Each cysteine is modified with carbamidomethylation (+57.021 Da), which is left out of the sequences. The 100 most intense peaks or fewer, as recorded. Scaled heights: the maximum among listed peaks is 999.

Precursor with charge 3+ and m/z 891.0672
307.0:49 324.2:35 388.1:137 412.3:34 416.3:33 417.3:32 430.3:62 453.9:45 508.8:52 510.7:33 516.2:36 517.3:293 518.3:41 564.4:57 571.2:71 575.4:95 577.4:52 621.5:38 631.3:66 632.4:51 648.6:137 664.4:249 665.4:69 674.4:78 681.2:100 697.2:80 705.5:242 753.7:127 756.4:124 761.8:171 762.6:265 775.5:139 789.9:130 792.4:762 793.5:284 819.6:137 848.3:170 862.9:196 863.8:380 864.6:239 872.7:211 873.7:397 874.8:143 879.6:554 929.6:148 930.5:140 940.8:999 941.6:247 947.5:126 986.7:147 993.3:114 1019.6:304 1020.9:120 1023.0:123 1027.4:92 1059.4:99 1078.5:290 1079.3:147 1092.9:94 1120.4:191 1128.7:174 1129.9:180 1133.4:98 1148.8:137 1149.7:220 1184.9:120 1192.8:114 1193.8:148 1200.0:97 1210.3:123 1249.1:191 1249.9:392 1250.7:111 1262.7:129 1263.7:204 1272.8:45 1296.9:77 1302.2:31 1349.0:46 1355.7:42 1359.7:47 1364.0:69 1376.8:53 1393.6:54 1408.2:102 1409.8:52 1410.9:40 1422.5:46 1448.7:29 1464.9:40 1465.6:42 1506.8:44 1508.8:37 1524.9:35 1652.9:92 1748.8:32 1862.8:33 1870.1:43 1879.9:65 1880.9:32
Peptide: TWQGGTGCVSDINFENIQM(ox)ENVR, probability 99%
PTMs: oxidation on M19; Calculated mass: 2670.1803 Da; Precursor error: -0.2 ppm; Share of listed intensity explained: 46%; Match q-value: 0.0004; Measured neutral mass: 2670.180 Da; Stretches of unproven order: T1-W2, G4-T6, G7-C8, N16-I17, E20-N21
Peak assignments: 388.1 (y3 or a3); 416.3 (b3); 517.3 (y4); 518.3 (y4 isotope); 575.4 (b11²⁺); 631.3 (b6); 648.6 (y10²⁺); 664.4 (y5); 665.4 (y5 isotope); 705.5 (y11²⁺); 761.8 (y12²⁺); 775.5 (y6-NH3); 792.4 (y6); 793.5 (y6 isotope); 819.6 (y13²⁺); 848.3 (b8); 862.9 (y14²⁺); 940.8 (b17²⁺); 947.5 (b9); 1019.6 (y8); 1020.9 (y17²⁺); 1128.7 (y20²⁺); 1148.8 (y9); 1149.7 (b11); 1192.8 (y21²⁺); 1200.0 (b21²⁺); 1249.1 (b22²⁺); 1262.7 (b12); 1359.7 (b13-NH3); 1376.8 (b13); 1409.8 (y11); 1410.9 (y11 isotope); 1506.8 (b14-NH3); 1652.9 (b15); 1748.8 (b16-H2O); 1862.8 (b17-NH3); 1879.9 (b17); 1880.9 (b17 isotope)

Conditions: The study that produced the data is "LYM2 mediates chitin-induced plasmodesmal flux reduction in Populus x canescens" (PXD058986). The biological material was derived from Populus tremula x Populus alba. Experimental condition: strain: INRA 717-1B4; material: leaf; extract: chitin bead affinity pull-down, SDS-PAGE gel slice in-gel tryptic digest. The sample was digested using trypsin. Spectrometer: LTQ Orbitrap Velos. Fragment m/z values are accurate only to about 0.5.